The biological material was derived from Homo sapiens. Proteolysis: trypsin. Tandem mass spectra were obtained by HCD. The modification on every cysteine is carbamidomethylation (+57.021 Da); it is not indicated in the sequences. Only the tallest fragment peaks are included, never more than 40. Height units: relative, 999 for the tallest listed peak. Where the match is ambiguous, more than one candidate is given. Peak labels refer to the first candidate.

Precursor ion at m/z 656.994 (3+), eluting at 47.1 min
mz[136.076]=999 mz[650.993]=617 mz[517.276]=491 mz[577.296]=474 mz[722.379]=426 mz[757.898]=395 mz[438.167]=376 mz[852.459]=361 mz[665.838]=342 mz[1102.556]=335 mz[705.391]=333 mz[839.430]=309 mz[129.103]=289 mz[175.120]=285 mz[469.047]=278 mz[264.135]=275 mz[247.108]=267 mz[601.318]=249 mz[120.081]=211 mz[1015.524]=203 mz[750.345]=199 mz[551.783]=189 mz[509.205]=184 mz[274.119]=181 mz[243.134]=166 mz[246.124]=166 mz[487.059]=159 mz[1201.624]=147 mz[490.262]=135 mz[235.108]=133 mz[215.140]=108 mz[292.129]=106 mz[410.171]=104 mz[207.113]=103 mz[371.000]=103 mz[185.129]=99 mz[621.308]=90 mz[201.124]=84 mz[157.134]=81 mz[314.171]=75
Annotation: [(175.120, "y(1)"), (490.262, "y(4)"), (577.296, "y(5)"), (705.391, "y(6)"), (852.459, "y(7)"), (1015.524, "y(8)"), (1102.556, "y(9)"), (551.783, "y(9) 2+"), (1201.624, "y(10)"), (601.318, "y(10) 2+"), (665.838, "y(11) 2+"), (722.379, "y(12) 2+"), (757.898, "y(13) 2+"), (839.430, "y(14) 2+"), (292.129, "b(2)"), (274.119, "b(2)-H2O"), (438.167, "b(3)-NH3"), (509.205, "b(4)-NH3"), (621.308, "b(5)-H2O"), (750.345, "b(6)-H2O"), (264.135, "a(2)"), (650.993, "precursor-H2O 3+"), (157.134, "int. AL-CO"), (185.129, "int. AL"), (201.124, "int. SL"), (207.113, "int. YA-CO"), (215.140, "int. LE-CO"), (235.108, "int. YA"), (243.134, "int. LE"), (314.171, "int. ALE"), (120.081, "F immonium"), (136.076, "Y immonium")]
Candidate sequences:
1. QYYALEVSYFKSSLDR [secure]
PTMs: none
Backbone bonds with an ion: 12 of 15
From protein: COP9 signalosome complex subunit 5 (COPS5, Q92905)
Location: 220-235